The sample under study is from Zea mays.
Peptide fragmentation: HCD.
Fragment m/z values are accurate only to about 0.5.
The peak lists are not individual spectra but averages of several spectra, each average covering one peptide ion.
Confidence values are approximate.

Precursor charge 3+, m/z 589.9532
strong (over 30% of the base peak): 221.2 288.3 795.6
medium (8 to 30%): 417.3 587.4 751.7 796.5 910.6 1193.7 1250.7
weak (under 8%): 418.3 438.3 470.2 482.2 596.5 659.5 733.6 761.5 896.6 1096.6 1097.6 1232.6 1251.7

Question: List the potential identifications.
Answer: TFDGPGPWDHAAVEIR (99%)

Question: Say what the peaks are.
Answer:
y2	288.3
y3	417.3
y5	587.4
y7	795.6
y8	910.6
y9	1096.6
y10	1193.7
y11	1250.7
y11-H2O	1232.6
y14-H2O^2	751.7
a2	221.2
y7 iso1	796.5
y9 iso1	1097.6
y11 iso1	1251.7

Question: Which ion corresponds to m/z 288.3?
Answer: Assignment for m/z 288.3: y2, i.e. the last 2 residues (IR), charge 1+.

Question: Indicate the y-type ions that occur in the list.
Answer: y2, y3, y5, y7, y8, y9, y10 and y11.